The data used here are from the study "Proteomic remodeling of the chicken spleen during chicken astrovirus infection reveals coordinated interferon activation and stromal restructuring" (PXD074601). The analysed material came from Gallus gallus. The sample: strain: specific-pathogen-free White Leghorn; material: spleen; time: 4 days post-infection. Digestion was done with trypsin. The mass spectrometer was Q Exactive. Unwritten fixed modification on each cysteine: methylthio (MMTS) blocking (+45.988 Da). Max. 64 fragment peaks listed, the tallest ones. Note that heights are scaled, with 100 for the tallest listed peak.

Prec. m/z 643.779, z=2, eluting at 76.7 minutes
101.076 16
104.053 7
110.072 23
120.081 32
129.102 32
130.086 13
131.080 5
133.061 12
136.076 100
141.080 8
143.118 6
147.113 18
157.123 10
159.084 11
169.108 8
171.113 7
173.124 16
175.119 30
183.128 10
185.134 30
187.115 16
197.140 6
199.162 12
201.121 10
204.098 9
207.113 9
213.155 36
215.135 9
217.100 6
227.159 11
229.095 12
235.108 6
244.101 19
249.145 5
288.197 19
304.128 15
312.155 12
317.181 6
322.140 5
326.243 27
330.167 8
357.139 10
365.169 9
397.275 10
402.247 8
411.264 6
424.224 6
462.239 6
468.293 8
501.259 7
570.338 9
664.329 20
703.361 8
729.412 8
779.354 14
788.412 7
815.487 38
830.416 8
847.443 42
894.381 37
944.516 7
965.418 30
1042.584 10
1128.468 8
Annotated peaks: 175.119 y1 +R; 402.247 y3 +VQ; 664.329 y5 +CL; 779.354 y6 +D; 894.381 y7 +D; 965.418 y8 +A; 322.140 b3 +GTY; 304.128 b3-H2O; 131.080 a2; 136.076 Imm-Y
Possible peptides:
  GTYADDCLVQR, very high, 99%
Modified residues: only the fixed ones
Matched intensity: 27%
Backbone bonds with an ion: 6 of 10
Source protein: rRNA-processing protein FCF1 homolog (FCF1, A0A1L1RUD3)
Position in protein: 138-148
Taxon: Gallus gallus
Observed mass: 1285.543 Da
Residues the ladder does not order: G1-Y3, C7-L8, V9-Q10